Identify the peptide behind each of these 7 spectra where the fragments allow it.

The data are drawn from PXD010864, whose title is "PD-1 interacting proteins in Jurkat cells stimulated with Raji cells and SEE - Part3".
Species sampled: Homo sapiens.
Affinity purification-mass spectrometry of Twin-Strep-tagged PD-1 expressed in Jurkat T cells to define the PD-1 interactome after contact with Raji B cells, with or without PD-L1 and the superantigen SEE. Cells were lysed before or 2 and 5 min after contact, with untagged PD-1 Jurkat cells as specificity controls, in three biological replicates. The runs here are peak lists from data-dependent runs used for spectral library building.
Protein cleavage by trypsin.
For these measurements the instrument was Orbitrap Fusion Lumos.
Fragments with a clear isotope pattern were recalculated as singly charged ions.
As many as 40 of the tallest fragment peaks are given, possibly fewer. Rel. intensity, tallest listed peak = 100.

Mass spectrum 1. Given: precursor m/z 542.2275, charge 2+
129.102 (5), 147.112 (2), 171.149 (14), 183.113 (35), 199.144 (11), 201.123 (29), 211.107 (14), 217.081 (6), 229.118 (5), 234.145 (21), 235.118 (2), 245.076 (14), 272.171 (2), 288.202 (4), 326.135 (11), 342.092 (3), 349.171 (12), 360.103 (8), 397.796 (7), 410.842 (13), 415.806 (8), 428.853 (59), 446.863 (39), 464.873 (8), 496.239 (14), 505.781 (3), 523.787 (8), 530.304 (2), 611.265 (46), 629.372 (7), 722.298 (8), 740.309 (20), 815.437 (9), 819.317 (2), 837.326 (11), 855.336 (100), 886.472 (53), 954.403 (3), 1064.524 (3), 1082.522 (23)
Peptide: EVDEDFDSK (almost certain)
Mods: none | Error: +0.0 ppm | From protein: EF-hand domain-containing protein D2 (EFHD2, Q96C19) | Protein positions: 139-147 | Organism: Homo sapiens
Fragment ions: 855.34: y7; 611.27: y5; 201.12: a2; 234.15: y2; 740.31: y6; 211.11: b2-H2O; 245.08: DE internal; 496.24: y4; 349.17: y3; 326.14: b3-H2O; 837.33: y7-H2O; 722.30: y6-H2O; 360.10: DED internal; 217.08: DE-CO internal; 229.12: b2; 129.10: y1-H2O; 954.40: y8; 342.09: DED-H2O internal; 147.11: y1

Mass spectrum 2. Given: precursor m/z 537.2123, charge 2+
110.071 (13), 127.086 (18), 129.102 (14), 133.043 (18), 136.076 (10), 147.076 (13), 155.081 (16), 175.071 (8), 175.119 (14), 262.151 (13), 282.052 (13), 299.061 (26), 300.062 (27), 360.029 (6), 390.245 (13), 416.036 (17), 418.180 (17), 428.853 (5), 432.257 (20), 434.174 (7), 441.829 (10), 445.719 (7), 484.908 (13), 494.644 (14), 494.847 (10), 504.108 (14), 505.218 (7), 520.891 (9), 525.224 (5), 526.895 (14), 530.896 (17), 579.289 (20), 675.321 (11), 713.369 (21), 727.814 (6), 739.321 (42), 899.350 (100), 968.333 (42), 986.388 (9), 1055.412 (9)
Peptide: SSC(cam)C(cam)M(ox)GLSR (almost certain)
Mods: carbamidomethylation on C3, carbamidomethylation on C4 and oxidation on M5 | Error: +0.1 ppm | From protein: Unconventional myosin-XVIIIa (MYO18A, Q92614) | Protein positions: 1161-1169 | Organism: Homo sapiens
Fragment ions: 899.35: y7; 739.32: y6; 432.26: y4; 579.29: y5; 133.04: imm. C(cam); 175.12: y1; 262.15: y2; 147.08: a2; 675.32: y6-CH4SO; 986.39: y8; 175.07: b2

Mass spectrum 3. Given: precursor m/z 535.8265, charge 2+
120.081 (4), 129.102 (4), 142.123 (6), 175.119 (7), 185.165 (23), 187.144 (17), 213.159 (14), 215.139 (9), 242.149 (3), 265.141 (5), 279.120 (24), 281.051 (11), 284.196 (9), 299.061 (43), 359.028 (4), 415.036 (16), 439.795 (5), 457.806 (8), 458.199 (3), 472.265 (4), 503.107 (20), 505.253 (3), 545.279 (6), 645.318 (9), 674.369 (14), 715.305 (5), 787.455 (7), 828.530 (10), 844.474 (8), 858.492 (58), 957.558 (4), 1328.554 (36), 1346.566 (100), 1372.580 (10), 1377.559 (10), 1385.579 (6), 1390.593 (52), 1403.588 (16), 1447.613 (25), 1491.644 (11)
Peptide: LVALAVIDEK (highly likely)
Mods: none | Error: +0.1 ppm | From protein: Protein disulfide-isomerase TMX3 (TMX3, Q96JJ7) | Protein positions: 248-257 | Organism: Homo sapiens
Fragment ions: 858.49: y8; 185.17: a2; 213.16: b2; 674.37: y6; 284.20: b3; 787.46: y7; 129.10: y1-H2O; 957.56: y9

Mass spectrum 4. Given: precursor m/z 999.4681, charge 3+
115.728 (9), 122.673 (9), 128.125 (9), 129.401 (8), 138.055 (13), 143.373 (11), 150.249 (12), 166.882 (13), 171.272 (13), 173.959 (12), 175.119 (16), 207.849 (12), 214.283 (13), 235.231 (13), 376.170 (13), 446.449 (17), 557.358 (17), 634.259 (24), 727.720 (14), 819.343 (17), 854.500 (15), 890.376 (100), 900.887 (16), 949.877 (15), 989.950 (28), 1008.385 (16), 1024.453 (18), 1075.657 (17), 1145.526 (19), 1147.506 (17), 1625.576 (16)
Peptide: VKLDHDGAILDVDEDDVEKANAPSC(cam)DR (highly likely)
Mods: carbamidomethylation on C25 | Error: -0.1 ppm | From protein: Unconventional myosin-XVIIIa (MYO18A, Q92614) | Protein positions: 380-406 | Organism: Homo sapiens
Fragment ions: 890.38: y8; 989.95: b18²⁺; 634.26: y5; 1024.45: y18²⁺; 1147.51: y10; 819.34: y7; 175.12: y1

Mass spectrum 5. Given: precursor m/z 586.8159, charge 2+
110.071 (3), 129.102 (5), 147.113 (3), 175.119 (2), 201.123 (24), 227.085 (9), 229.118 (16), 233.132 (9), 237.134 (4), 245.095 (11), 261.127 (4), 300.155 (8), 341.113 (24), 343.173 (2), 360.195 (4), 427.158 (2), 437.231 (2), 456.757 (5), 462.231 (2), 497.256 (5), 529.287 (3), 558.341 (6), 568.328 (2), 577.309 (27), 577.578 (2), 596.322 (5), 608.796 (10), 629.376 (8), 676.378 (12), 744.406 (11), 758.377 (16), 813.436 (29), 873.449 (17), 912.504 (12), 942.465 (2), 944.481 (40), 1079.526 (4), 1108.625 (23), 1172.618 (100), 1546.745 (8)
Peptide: M(ox)IVHVPFGTR (almost certain)
Mods: oxidation on M1 | Error: +0.0 ppm | From protein: Biotin--protein ligase (HLCS, P50747) | Protein positions: 315-324 | Organism: Homo sapiens
Fragment ions: 1172.62: precursor; 813.44: y7; 577.31: y5; 912.50: y8; 676.38: y6; 233.13: a2; 629.38: b6-CH4SO; 596.32: b5; 456.76: y8²⁺; 497.26: b4; 261.13: b2; 360.20: b3; 110.07: imm. H; 175.12: y1; 568.33: a5

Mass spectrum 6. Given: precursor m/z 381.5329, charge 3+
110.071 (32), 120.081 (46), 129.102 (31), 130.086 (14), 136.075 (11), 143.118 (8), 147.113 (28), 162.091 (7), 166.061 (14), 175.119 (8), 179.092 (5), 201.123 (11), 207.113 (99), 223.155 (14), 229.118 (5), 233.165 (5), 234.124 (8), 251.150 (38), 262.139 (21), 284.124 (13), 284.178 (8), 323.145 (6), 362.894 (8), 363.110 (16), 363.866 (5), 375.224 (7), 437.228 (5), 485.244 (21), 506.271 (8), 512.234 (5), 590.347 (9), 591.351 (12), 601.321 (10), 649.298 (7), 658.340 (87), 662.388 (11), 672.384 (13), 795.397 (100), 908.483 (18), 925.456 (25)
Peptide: SFLHGPELDK (almost certain)
Mods: none | Error: +0.1 ppm | From protein: CD70 antigen (CD70, P32970) | Protein positions: 84-93 | Organism: Homo sapiens
Fragment ions: 795.40: y7; 207.11: a2; 658.34: y6; 120.08: imm. F; 251.15: LH internal; 110.07: imm. H; 129.10: y1-H2O; 147.11: y1; 262.14: y2; 908.48: y8; 223.16: LH-CO internal; 130.09: y1-NH3; 284.12: GPE internal; 201.12: LD-CO internal; 601.32: y5; 234.12: b4-H2O²⁺; 375.22: y3; 229.12: LD internal

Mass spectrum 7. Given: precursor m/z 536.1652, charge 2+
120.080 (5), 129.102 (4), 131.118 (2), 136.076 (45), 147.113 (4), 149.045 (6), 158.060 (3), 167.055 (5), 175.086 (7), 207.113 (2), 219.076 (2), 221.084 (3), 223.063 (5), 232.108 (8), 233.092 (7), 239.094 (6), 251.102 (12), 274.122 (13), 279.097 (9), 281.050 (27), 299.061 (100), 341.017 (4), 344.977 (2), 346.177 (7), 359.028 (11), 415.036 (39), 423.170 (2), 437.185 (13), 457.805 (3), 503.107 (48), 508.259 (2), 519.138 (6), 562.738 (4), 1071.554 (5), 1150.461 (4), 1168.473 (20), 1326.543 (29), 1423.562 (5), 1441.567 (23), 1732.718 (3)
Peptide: no reliable match